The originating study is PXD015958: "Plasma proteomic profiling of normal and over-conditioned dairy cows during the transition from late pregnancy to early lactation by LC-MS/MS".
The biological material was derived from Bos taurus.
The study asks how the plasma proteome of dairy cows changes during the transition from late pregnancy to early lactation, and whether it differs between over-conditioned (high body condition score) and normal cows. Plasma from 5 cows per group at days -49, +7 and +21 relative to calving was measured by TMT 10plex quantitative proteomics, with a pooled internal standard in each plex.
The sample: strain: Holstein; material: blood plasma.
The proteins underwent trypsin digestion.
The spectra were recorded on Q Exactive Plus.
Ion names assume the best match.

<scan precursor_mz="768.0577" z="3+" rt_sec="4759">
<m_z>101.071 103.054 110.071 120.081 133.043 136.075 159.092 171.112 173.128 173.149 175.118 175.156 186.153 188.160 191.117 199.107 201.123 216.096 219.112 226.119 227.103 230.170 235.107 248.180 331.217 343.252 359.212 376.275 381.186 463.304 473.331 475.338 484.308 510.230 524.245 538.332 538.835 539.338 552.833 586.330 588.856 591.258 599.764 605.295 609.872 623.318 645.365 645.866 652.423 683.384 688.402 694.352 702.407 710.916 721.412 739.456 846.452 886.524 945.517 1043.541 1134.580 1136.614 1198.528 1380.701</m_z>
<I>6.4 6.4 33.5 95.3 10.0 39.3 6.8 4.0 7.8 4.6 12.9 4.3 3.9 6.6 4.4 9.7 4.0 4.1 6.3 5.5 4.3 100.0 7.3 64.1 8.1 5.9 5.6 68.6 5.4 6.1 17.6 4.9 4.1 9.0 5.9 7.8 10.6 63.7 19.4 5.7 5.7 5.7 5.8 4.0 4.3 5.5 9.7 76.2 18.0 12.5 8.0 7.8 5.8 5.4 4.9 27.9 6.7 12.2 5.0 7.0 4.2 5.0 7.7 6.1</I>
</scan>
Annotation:
376.275: y(1) +K(tmt)
539.338: y(2) +Y
652.423: y(3) +L
739.456: y(4) +S
886.524: y(5) +F
510.230: b(5)
623.318: b(6) +L
694.352: b(7) +A
1198.528: b(12)
599.764: b(12)²⁺
591.258: b(12)-NH3²⁺
173.128: internal SL-CO
191.117: internal FA-CO
201.123: internal SL
216.096: internal NT
219.112: internal FA
235.107: internal FS
110.071: immonium H
120.081: immonium F
136.075: immonium Y
230.170: whole tag
Ranking:
* VDGHTLASSNTDFAFSLYK(tmt) | very strong, 99%
Modifications: a TMT 6/10/11-plex tag on K19; Monoisotopic mass: 2301.1480 Da; Mass error: +1.4 ppm; Bond coverage: 9 of 18; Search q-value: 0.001; Order not fixed by the main ion series: V1-T5, S8-D12, F13-A14